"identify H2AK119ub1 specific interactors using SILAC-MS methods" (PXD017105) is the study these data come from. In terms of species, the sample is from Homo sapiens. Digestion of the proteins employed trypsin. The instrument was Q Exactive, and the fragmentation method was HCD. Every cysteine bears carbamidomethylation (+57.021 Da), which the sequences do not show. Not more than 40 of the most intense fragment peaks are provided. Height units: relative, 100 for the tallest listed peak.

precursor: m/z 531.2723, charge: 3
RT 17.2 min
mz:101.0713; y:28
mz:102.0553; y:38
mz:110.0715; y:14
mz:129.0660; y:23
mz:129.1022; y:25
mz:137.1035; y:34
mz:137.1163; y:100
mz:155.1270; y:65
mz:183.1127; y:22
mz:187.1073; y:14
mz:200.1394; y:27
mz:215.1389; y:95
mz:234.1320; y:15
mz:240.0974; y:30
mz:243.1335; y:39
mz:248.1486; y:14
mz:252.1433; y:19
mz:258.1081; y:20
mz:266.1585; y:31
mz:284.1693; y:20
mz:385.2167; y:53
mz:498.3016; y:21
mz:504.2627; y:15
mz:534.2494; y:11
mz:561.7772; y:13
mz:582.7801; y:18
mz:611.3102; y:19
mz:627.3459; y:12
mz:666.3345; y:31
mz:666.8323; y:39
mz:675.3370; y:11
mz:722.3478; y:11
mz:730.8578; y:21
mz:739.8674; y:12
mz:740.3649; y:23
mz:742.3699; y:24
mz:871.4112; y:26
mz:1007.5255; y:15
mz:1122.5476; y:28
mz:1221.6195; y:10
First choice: IEQVDK(+8.01)EDEITEK(+8.01) (0.99)
Elemental formula: C54[13C]12H110N12[15N]4O28
Precursor error: -0.5 ppm
Explained intensity: 77%
Taxon: Homo sapiens
Order not fixed by the main ion series: none
Marked peaks:
mz:101.0713; y:28; annotation:Imm-Q
mz:102.0553; y:38; annotation:Imm-E
mz:110.0715; y:14; annotation:unknown
mz:129.0660; y:23; annotation:unknown
mz:129.1022; y:25; annotation:unknown
mz:137.1035; y:34; annotation:unknown
mz:137.1163; y:100; annotation:y1-H2O
mz:155.1270; y:65; annotation:y1
mz:183.1127; y:22; annotation:unknown
mz:187.1073; y:14; annotation:unknown
mz:200.1394; y:27; annotation:unknown
mz:215.1389; y:95; annotation:a2
mz:234.1320; y:15; annotation:unknown
mz:240.0974; y:30; annotation:internal-EQ-H2O
mz:243.1335; y:39; annotation:b2
mz:248.1486; y:14; annotation:unknown
mz:252.1433; y:19; annotation:internal-DK(+8.01)
mz:258.1081; y:20; annotation:internal-EQ
mz:266.1585; y:31; annotation:y2-H2O
mz:284.1693; y:20; annotation:y2
mz:385.2167; y:53; annotation:y3
mz:498.3016; y:21; annotation:y4
mz:504.2627; y:15; annotation:y8++
mz:534.2494; y:11; annotation:unknown
mz:561.7772; y:13; annotation:y9++
mz:582.7801; y:18; annotation:unknown
mz:611.3102; y:19; annotation:y10++
mz:627.3459; y:12; annotation:y5
mz:666.3345; y:31; annotation:y11-H2O++
mz:666.8323; y:39; annotation:y11-NH3++
mz:675.3370; y:11; annotation:y11++
mz:722.3478; y:11; annotation:unknown
mz:730.8578; y:21; annotation:y12-H2O++
mz:739.8674; y:12; annotation:y12++
mz:740.3649; y:23; annotation:unknown
mz:742.3699; y:24; annotation:y6
mz:871.4112; y:26; annotation:y7
mz:1007.5255; y:15; annotation:y8
mz:1122.5476; y:28; annotation:y9
mz:1221.6195; y:10; annotation:y10